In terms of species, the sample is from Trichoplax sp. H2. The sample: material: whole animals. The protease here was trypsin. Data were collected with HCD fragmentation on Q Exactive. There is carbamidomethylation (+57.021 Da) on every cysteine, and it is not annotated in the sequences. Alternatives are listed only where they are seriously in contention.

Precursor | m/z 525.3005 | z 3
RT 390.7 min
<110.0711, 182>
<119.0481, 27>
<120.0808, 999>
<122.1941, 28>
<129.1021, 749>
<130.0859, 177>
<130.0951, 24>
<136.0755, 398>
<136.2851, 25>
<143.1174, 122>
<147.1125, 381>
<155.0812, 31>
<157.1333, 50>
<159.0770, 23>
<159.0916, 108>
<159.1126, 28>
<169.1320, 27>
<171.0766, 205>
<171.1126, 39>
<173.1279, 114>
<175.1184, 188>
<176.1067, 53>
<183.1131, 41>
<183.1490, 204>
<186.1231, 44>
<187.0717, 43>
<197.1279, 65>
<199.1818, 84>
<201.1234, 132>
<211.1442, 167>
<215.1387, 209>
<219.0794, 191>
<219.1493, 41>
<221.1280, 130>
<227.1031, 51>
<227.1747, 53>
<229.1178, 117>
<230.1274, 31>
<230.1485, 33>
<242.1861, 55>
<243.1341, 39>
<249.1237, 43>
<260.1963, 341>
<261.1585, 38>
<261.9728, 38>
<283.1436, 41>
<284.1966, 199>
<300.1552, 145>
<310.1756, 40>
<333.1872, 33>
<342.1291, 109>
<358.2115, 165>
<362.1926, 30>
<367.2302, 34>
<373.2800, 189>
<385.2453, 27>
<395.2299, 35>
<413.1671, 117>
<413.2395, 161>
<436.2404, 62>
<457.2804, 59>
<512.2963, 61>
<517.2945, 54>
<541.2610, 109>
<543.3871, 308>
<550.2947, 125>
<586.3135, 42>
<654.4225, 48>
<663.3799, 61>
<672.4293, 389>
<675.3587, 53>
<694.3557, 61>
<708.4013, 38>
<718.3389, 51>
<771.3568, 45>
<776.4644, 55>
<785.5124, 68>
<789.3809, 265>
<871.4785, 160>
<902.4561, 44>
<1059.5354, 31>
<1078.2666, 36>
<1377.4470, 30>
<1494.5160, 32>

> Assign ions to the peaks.
120.08  Imm-F
129.10  y1-H2O
130.09  y1-NH3
147.11  y1
221.13  a2
242.19  y2-H2O
249.12  b2
260.20  y2
284.20  internal GII
300.16  internal DAL
342.13  internal PED
373.28  y3
413.17  internal PEDA
413.24  internal LEGI
543.39  y5
654.42  y6-H2O
663.38  y12 2+
672.43  y6
718.34  b6
771.36  b7-H2O
785.51  y7
789.38  b7
902.46  b8

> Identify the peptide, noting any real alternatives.
#1 FTKPEDALEGIILK [secure, 99%]

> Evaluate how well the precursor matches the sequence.
We calculate m/z 525.2994, so the error is +2.1 ppm.

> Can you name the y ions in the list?
y1, y2, y3, y5, y6, y7 and y12.

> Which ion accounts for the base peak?
The peak at m/z 120.0808 comes from Imm-F, that is, the immonium ion of phenylalanine.

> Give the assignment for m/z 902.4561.
Identity of m/z 902.4561: b8 - the first 8 residues (FTKPEDAL), charge 1+.